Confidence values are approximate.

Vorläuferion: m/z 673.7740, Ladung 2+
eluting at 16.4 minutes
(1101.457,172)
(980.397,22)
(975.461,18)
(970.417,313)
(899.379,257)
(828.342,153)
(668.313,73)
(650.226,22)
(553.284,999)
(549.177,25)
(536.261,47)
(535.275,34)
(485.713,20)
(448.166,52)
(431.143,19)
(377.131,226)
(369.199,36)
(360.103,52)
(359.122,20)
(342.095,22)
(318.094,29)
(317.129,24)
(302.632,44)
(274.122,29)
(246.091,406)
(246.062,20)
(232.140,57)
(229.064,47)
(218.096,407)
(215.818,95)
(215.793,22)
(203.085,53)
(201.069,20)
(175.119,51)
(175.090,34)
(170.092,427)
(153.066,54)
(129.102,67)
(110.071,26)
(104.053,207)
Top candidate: NMMAAC(cam)DPSHGR
Conf.: 99%
Modified residues: carbamidomethylation on C6
Calculated monoisotopic mass: 1345.5326 Da
Matched intensity: 81%
Bond coverage: 9 of 11
From protein: Tubulin beta-3 chain (TUB-3, Q9NFZ5)
Position in protein: 298-309
Taxon: Echinococcus multilocularis
Residues the ladder does not order: N1-M2, P8-S9
Identified fragments: y1 +R (175.119), y2 +G (232.140), y3 +H (369.199), y5 +PS (553.284), y6 +D (668.313), y7 +C(cam) (828.342), y8 +A (899.379), y9 +A (970.417), y9²⁺ (485.713), y10 +M (1101.457), b2 +NM (246.091), b3 +M (377.131), b4 +A (448.166), y5-H2O (535.275), y5-NH3 (536.261), b2-NH3 (229.064), b3-H2O (359.122), b3-NH3 (360.103), b4-NH3 (431.143), a2 (218.096), internal-MA-CO (175.090), internal-MA (203.085), internal-MAA (274.122), imm M (104.053), imm H (110.071)

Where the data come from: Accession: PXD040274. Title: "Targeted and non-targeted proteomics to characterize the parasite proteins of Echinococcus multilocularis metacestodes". The sample material stems from Echinococcus multilocularis. Proteins were proteolysed with trypsin. MS2 fragmentation method: HCD.